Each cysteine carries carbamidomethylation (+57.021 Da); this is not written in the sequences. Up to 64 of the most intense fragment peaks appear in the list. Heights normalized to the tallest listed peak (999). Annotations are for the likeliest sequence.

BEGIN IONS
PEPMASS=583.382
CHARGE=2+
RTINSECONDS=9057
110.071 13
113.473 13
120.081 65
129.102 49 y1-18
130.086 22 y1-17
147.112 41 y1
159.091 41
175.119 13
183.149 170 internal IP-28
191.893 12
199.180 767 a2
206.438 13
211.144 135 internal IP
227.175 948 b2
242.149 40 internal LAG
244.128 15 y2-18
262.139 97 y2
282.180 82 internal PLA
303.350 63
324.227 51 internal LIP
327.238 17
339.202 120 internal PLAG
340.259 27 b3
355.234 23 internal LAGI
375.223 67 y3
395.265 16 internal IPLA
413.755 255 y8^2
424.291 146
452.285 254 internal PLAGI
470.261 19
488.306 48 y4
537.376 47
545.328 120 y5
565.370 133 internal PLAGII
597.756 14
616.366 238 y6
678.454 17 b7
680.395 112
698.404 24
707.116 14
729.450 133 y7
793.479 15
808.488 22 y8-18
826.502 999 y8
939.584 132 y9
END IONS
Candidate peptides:
* ILIPLAGIIDK | fair
* ILIPLAGLIDK | speculative

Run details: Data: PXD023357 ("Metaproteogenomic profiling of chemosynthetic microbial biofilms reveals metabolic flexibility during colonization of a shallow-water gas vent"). Proteins extracted in Laemmli buffer with DTT, sonication, 95 °C, then urea; SDS-PAGE in-gel tryptic digest; label-free nanoLC-MS/MS on C18 with Q Exactive HF, data-dependent top-20 HCD; X!Tandem search against metagenomes. Recorded for this sample: organism: microbial mat metagenome (Epsilon- and Gammaproteobacteria); material: filamentous microbial biofilm; setting: shallow-water marine gas vent, about 3 m depth; extract: total protein, Laemmli buffer and urea, in-gel trypsin digest; method: label-free nanoLC-MS/MS, C18, Q Exactive HF, data-dependent acquisition. The digestion used trypsin.